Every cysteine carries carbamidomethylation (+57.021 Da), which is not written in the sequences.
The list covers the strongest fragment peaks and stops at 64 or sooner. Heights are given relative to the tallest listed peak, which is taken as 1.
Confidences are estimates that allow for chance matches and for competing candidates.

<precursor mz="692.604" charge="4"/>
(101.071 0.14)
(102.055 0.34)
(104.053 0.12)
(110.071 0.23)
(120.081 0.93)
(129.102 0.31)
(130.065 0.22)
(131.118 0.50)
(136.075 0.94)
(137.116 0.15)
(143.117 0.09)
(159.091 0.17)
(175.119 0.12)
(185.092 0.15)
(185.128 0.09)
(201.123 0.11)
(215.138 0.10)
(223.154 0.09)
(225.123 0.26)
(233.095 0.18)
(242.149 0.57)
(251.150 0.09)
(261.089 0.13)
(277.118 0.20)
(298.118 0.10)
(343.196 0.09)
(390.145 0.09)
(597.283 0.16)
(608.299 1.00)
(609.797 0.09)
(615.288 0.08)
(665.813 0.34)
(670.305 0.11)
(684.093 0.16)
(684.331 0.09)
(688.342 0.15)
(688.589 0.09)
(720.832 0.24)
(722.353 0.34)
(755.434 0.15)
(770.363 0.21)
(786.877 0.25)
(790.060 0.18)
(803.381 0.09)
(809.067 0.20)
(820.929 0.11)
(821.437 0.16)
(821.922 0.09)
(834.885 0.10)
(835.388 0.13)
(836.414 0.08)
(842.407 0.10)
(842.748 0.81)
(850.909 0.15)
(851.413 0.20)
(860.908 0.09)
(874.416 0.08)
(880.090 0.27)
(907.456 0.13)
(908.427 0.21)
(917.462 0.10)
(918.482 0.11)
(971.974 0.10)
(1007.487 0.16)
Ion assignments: y1 +R 175.119, y4 +YVC 597.283, y9^2+ 608.299, y10^2+ +N(deam) 665.813, y11^2+ +L 722.353, y12^2+ +E 786.877, y13^2+ +Q 850.909, y14^2+ +L 907.456, y15^2+ +E 971.974, y16^2+ +A 1007.487, y19^3+ +PEK 790.060, y20^3+ +G 809.067, y21^3+ +T 842.748, b2 +LQ 242.149, b3 +T 343.196, b2-NH3 225.123, precursor-NH3^4+ 688.342, imm(Q) 101.071, imm(E) 102.055, imm(Y) 136.075, precursor-NH3^4+ isotope 688.589, y13^2+ isotope 851.413
First choice: LQTGPEKAELQELN(deam)ARLYDYVCR
Estimated confidence: confident
Modified residues: deamidation on N14; Formula: C120H191N33O40S; Bond coverage: 13 of 22; Protein's organism: Homo sapiens

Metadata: Organism(s): Homo sapiens. Recorded for this sample: material: prostate tissue (FFPE radical prostatectomy); extract: whole cell protein extract, SAX fractionated; method: Super-SILAC spike-in reference, Q Exactive. Digest: trypsin. Method used for fragmentation: HCD.